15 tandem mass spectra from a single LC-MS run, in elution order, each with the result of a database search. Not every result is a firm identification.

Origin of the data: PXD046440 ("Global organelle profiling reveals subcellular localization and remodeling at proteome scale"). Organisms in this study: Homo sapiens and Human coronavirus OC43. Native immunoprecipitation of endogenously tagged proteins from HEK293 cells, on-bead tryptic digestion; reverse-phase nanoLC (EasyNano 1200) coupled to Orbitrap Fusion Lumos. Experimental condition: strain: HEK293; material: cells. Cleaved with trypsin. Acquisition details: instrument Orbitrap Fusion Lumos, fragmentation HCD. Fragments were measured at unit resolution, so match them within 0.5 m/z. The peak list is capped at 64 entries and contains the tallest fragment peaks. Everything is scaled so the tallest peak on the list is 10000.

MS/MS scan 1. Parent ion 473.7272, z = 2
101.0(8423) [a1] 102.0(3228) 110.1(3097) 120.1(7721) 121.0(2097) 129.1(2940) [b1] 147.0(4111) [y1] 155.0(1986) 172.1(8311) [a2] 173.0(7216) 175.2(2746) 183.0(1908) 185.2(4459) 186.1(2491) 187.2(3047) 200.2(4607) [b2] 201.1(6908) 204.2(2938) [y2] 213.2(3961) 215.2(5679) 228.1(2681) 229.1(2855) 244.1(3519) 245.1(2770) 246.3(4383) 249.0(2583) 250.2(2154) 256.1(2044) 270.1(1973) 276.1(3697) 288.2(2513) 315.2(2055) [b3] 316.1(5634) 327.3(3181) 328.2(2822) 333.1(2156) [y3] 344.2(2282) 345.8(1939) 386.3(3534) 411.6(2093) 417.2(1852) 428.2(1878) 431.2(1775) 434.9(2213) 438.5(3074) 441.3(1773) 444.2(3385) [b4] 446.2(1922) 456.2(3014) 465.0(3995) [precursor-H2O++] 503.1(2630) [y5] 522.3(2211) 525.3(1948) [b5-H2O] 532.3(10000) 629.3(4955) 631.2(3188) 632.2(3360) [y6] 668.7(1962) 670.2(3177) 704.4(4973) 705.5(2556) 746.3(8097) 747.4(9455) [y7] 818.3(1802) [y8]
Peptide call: [+57.0215]-AADEVAEGK (0.65) or other (0.35)
Precursor neutral mass: 945.440 Da

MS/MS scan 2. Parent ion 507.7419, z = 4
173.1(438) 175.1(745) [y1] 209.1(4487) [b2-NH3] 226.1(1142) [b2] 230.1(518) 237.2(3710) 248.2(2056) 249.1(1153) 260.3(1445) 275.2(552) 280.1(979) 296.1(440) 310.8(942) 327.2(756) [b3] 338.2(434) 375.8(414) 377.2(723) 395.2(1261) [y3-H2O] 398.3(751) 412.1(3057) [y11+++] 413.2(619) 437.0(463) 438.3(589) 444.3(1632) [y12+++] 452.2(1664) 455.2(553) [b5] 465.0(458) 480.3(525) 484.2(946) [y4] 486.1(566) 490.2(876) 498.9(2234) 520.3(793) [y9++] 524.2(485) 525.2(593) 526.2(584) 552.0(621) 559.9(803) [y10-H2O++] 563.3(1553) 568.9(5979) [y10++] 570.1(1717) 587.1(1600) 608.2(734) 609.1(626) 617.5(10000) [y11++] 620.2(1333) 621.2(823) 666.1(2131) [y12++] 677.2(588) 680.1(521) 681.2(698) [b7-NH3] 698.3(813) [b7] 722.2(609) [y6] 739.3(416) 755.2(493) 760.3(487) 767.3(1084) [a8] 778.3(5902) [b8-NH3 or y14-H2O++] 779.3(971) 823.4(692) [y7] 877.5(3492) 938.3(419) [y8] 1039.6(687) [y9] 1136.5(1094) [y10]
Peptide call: PQTAGDQPPPTDTTHATHR (0.99)
Modifications: none | Matched intensity: 54% | Cleavages seen: 12 of 18 | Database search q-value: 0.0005 | Species: Homo sapiens | Precursor neutral mass: 2026.938 Da

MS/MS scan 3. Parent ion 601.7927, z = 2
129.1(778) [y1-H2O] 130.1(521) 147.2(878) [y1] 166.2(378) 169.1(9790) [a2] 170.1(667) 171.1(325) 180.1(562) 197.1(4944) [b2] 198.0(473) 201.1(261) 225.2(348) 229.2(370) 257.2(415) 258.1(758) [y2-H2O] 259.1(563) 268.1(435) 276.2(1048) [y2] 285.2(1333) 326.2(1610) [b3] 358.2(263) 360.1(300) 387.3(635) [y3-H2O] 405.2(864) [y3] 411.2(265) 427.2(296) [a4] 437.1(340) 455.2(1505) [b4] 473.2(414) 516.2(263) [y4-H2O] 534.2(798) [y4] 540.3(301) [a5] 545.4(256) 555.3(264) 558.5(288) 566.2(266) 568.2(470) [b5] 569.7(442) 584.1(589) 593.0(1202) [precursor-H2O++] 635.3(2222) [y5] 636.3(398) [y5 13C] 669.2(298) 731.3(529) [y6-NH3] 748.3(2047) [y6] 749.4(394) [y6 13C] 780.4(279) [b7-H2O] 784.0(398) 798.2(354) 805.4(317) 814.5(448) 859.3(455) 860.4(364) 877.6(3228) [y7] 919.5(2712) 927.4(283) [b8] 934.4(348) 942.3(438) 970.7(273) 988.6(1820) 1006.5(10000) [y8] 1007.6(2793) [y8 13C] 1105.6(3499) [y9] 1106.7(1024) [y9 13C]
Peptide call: PVEELTEEEK (0.99)
Modifications: none | Matched intensity: 74% | Cleavages seen: 9 of 9 | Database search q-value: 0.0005 | Species: Homo sapiens | Precursor neutral mass: 1201.571 Da

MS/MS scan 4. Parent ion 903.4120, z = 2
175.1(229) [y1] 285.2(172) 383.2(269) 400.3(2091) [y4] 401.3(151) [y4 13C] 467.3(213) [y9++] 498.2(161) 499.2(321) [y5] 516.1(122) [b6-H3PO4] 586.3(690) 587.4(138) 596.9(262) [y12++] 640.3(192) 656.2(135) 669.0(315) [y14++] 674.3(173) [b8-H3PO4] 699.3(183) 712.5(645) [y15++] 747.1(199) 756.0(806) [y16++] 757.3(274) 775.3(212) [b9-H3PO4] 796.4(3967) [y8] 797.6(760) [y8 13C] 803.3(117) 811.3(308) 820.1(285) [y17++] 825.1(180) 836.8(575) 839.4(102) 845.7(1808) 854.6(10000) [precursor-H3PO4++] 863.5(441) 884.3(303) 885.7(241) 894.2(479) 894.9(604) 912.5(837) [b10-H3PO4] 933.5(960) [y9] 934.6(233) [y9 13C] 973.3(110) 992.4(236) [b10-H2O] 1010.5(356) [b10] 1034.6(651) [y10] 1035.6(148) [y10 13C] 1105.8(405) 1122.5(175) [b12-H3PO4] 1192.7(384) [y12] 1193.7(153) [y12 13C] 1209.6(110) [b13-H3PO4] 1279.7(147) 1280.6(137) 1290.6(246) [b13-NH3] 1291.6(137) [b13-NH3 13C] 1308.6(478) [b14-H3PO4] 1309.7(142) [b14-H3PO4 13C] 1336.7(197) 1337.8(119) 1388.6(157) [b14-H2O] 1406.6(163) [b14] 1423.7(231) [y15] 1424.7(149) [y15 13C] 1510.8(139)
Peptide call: S[+79.9663]QSSGSSATHPISVPGAR (0.95)
Modifications: phosphorylation on S1 | Matched intensity: 75% | Cleavages seen: 11 of 17 | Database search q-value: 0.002 | Species: Homo sapiens | Precursor neutral mass: 1804.809 Da

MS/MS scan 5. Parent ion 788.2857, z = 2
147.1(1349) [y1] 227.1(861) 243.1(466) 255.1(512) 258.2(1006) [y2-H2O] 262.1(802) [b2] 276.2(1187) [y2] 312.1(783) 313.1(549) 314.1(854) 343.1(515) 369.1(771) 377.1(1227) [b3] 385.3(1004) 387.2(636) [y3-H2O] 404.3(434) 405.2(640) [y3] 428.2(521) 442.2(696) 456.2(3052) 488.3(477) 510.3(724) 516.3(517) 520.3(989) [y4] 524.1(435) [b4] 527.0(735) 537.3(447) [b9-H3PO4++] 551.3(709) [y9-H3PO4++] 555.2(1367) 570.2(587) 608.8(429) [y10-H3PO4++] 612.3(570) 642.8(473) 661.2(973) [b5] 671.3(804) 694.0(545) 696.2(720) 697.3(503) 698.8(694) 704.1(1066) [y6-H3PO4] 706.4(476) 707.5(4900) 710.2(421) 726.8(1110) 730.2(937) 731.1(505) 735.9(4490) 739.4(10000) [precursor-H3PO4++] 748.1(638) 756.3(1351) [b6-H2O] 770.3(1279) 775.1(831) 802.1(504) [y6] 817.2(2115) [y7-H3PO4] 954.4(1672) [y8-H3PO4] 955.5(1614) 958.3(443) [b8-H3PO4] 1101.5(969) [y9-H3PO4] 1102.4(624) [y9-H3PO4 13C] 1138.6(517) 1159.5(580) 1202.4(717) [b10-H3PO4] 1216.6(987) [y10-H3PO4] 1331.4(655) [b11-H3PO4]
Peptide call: M[+15.9949]NDFHIS[+79.9663]DDEEK (0.90)
Modifications: oxidation on M1 and phosphorylation on S7 | Matched intensity: 46% | Cleavages seen: 9 of 11 | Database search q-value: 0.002 | Species: Homo sapiens | Precursor neutral mass: 1574.557 Da

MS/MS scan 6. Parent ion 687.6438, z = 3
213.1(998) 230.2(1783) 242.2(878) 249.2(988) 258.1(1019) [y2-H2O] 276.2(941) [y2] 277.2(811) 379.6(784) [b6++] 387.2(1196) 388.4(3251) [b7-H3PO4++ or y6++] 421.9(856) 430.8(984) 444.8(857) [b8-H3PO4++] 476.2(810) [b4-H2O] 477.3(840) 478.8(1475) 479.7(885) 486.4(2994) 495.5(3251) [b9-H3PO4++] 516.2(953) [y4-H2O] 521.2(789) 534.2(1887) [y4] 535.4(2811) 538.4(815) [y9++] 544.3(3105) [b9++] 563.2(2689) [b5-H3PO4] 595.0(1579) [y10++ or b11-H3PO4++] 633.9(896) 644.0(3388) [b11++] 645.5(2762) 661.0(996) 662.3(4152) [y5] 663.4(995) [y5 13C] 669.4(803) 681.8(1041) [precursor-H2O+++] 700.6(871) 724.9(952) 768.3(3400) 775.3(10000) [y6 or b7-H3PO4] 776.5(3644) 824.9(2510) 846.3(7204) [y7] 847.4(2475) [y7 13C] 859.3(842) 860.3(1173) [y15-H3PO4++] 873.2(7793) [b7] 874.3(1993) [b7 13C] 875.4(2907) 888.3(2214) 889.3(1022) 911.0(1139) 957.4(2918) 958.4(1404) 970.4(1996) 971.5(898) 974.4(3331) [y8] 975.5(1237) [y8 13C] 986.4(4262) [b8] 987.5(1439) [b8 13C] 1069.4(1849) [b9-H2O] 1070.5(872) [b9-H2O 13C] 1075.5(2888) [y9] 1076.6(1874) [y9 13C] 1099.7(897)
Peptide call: RSYSS[+79.9663]PDITQAIQEEEK (0.65) or RSYS[+79.9663]SPDITQAIQEEEK (0.20) or RS[+79.9663]YSSPDITQAIQEEEK (0.15)
Too few site-determining ions to place the modification firmly.
Species: Homo sapiens | Precursor neutral mass: 2059.910 Da

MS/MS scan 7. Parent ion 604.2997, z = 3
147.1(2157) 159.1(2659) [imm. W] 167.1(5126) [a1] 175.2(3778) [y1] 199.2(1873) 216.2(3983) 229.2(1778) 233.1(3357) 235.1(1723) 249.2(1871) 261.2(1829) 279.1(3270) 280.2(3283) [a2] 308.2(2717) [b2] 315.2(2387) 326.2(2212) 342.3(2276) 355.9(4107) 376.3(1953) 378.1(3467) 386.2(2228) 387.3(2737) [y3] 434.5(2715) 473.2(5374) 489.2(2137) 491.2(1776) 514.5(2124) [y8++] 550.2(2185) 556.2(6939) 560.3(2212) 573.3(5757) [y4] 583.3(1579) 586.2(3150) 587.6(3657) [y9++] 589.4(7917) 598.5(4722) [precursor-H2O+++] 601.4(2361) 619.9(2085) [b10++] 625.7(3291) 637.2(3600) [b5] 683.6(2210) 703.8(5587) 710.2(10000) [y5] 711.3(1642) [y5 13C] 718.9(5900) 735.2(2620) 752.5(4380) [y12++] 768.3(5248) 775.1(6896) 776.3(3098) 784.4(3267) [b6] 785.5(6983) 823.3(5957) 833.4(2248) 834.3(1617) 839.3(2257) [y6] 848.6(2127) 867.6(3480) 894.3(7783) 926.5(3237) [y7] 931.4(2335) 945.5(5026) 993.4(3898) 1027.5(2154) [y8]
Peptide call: H[+57.0215]LEEAFTSEHWLVR (0.50) or [+57.0215]-HLEEAFTSEHWLVR (0.10) or other (0.40)
Too few site-determining ions to place the modification firmly.
Precursor neutral mass: 1809.877 Da

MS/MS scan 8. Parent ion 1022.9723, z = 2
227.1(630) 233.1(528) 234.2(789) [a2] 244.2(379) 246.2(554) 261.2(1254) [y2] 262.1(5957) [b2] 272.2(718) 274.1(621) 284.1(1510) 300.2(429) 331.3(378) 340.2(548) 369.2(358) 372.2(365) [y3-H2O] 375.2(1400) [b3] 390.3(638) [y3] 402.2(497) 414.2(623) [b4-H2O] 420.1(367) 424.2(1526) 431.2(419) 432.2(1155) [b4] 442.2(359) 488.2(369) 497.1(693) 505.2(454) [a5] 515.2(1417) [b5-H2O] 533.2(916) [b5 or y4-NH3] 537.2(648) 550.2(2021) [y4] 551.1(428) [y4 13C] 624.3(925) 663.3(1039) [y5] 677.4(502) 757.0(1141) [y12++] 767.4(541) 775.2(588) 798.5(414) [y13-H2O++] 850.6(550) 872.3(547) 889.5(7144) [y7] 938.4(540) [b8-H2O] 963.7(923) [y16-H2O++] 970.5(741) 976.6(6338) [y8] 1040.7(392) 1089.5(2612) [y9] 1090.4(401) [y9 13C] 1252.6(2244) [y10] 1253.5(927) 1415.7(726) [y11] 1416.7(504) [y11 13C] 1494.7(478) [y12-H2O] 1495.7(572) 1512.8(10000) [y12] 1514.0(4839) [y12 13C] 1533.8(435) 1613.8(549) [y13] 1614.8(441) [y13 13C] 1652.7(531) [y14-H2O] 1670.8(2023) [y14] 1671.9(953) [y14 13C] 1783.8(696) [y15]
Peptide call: TC[+57.0215]IGTPYYLSPEIC[+57.0215]ENK (0.99)
Modifications: carbamidomethylation on C2 and carbamidomethylation on C14 | Matched intensity: 77% | Cleavages seen: 13 of 16 | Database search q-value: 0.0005 | Species: Homo sapiens | Precursor neutral mass: 2043.930 Da

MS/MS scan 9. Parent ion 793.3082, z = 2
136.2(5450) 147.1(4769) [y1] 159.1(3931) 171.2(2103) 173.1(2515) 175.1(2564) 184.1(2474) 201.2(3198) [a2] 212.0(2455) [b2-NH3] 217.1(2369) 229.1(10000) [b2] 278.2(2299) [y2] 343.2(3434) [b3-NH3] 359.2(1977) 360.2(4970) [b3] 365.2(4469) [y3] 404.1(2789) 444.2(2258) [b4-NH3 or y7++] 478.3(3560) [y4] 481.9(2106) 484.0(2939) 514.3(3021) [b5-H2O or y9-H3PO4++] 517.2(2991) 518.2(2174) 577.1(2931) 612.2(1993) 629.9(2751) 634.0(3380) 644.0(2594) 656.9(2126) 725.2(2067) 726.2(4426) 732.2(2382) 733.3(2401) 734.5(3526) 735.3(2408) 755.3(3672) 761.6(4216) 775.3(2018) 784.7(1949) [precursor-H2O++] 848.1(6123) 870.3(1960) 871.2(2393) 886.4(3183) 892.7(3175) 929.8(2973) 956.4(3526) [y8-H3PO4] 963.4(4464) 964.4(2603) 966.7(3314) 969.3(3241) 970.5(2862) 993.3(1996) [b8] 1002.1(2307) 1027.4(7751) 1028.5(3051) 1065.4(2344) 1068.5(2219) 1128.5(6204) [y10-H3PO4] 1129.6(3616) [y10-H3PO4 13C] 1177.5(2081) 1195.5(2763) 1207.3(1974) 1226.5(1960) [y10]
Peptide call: NNMTAS[+79.9663]M[+15.9949]FDLSMK (0.75) or NNMT[+79.9663]ASM[+15.9949]FDLSMK (0.05) or other (0.20)
Too few site-determining ions to place the modification firmly.
Precursor neutral mass: 1584.602 Da

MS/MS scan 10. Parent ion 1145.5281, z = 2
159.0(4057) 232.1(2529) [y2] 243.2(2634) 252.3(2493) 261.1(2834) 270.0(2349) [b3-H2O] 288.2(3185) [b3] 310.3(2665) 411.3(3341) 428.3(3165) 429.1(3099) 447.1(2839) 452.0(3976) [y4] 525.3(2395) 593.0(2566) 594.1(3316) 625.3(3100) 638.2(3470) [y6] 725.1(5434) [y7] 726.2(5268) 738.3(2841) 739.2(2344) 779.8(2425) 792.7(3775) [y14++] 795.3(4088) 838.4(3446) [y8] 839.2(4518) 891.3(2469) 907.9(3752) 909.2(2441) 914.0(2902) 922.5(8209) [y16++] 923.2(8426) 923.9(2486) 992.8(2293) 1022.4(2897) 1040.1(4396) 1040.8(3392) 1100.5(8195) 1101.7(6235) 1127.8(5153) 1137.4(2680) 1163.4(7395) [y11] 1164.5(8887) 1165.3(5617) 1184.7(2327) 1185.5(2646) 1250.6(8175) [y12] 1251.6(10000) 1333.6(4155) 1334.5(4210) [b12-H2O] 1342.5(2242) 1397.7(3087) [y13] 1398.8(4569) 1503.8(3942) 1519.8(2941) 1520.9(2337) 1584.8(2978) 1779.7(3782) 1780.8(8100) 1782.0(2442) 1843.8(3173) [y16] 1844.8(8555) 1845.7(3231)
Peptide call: SVTGTPYWM[+15.9949]SPEVISGEGYGR via the M+1 peak (0.99)
Modifications: oxidation on M9 | Matched intensity: 24% | Cleavages seen: 11 of 20 | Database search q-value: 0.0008 | Precursor neutral mass: 2289.042 Da (M+1 peak)

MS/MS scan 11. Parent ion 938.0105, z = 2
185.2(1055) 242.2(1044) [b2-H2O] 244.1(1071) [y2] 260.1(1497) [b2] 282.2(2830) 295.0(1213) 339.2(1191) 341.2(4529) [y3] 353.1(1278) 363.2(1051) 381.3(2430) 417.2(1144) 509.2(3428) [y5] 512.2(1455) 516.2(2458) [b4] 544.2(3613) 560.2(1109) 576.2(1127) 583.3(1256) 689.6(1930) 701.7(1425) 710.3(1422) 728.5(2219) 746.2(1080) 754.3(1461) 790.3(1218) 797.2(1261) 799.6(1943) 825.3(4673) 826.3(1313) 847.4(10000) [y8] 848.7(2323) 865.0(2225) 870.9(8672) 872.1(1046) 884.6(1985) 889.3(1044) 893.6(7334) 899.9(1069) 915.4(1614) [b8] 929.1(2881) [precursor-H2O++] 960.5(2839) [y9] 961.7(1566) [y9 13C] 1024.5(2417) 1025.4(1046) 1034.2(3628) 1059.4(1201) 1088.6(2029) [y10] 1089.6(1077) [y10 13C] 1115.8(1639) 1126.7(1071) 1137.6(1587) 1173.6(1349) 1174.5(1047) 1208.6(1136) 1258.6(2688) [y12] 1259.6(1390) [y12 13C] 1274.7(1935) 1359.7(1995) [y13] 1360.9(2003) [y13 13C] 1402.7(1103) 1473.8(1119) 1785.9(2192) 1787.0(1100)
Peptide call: VC[+57.0215]QQTGLQIPQLPAPPK (0.99)
Modifications: carbamidomethylation on C2 | Matched intensity: 33% | Cleavages seen: 9 of 16 | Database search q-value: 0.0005 | Species: Homo sapiens | Precursor neutral mass: 1874.006 Da

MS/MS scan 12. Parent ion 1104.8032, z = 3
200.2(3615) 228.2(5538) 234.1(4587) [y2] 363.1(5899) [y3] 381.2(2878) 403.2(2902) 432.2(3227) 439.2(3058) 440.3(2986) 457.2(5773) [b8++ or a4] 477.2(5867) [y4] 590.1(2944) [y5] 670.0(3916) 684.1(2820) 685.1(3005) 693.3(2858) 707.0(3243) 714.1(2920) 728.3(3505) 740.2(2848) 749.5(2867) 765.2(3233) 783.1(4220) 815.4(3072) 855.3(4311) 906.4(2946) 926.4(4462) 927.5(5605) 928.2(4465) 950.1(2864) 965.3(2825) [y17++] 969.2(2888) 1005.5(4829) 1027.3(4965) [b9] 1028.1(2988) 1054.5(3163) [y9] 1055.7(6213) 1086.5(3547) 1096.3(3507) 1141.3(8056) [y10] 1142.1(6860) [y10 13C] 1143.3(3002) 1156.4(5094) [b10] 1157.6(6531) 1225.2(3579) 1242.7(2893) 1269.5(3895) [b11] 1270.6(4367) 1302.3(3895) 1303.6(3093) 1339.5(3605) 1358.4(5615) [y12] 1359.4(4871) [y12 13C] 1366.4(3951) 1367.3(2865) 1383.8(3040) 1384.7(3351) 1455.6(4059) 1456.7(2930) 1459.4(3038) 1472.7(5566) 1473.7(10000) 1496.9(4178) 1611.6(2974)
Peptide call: EFHAGQIEDELNLNDIN[+0.9840]GC[+57.0215]SSGC[+57.0215]C[+57.0215]LNESK via the M+1 peak (0.60) or EFHAGQIEDELN[+0.9840]LNDINGC[+57.0215]SSGC[+57.0215]C[+57.0215]LNESK via the M+1 peak (0.20) or EFHAGQIEDELNLN[+0.9840]DINGC[+57.0215]SSGC[+57.0215]C[+57.0215]LNESK via the M+1 peak (0.10) or other (0.10)
Species: Homo sapiens | Precursor neutral mass: 3311.388 Da (M+1 peak)

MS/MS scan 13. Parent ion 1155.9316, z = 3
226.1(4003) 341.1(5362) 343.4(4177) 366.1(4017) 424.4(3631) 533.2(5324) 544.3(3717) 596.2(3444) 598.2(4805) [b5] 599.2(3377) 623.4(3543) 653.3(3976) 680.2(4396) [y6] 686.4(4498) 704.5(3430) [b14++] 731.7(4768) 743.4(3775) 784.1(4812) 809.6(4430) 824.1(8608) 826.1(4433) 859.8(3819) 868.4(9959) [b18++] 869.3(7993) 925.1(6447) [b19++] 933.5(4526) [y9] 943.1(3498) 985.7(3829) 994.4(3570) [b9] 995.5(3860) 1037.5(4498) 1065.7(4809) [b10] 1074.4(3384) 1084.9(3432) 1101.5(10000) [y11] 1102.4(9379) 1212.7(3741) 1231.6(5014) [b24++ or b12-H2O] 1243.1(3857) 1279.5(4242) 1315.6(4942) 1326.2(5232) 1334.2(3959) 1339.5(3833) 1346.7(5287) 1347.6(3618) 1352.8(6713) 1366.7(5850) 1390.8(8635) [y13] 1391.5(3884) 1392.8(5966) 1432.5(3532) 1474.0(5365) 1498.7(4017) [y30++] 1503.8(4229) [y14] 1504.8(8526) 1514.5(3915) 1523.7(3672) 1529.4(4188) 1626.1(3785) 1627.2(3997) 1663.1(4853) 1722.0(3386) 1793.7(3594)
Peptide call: RLQAEPGIEAPSGTEAGALLLC[+57.0215]EPAGPVYTAGLR via the M+1 peak (0.90)
Modifications: carbamidomethylation on C22 | Matched intensity: 24% | Cleavages seen: 12 of 33 | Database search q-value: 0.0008 | Species: Homo sapiens | Precursor neutral mass: 3464.773 Da (M+1 peak)

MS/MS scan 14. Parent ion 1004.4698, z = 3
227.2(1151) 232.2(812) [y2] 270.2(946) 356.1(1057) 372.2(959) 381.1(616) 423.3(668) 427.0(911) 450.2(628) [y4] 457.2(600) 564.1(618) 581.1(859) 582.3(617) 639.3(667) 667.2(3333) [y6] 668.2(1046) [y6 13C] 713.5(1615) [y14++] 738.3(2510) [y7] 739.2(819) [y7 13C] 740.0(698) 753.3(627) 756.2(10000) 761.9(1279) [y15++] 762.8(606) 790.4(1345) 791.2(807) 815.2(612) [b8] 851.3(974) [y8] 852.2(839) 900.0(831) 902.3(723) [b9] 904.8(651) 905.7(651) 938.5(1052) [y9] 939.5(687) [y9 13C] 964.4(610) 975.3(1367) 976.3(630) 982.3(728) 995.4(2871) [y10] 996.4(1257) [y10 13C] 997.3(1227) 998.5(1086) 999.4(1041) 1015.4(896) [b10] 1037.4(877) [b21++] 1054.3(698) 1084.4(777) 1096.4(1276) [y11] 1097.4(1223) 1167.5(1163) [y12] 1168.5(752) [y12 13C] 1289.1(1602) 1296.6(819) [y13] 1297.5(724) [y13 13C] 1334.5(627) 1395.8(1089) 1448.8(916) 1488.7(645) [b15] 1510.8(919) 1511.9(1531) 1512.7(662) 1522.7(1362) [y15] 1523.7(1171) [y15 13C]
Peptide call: VSTFPPGESLPMGSTPEEATGSLAGC[+57.0215]FAGR via the M+1 peak (0.99)
Modifications: carbamidomethylation on C26 | Matched intensity: 41% | Cleavages seen: 15 of 29 | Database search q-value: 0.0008 | Species: Homo sapiens | Precursor neutral mass: 3010.388 Da (M+1 peak)

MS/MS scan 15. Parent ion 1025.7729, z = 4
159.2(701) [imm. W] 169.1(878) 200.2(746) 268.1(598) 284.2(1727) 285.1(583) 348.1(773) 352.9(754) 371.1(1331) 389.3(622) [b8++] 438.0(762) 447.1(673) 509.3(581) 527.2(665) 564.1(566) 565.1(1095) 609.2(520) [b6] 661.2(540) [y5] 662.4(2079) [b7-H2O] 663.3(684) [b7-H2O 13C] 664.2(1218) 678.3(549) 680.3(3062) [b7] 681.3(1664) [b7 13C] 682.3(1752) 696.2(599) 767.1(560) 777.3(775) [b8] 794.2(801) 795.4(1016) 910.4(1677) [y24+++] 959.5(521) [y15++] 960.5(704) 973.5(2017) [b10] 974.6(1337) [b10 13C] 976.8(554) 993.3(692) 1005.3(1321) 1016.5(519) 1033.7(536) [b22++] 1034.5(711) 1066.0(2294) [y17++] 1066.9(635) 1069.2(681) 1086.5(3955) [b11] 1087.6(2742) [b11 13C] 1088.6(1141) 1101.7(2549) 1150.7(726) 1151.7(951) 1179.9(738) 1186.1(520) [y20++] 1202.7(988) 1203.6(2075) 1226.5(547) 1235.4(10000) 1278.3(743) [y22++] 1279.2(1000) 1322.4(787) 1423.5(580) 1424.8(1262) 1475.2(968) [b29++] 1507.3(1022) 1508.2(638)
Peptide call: AVTLHSAPPVLPADSSSPAVAPDLFWGTYRPHVYFGM[+15.9949]K via the M+2 peak (0.90)
Modifications: oxidation on M37 | Matched intensity: 36% | Cleavages seen: 13 of 37 | Species: Homo sapiens | Precursor neutral mass: 4099.062 Da (M+2 peak)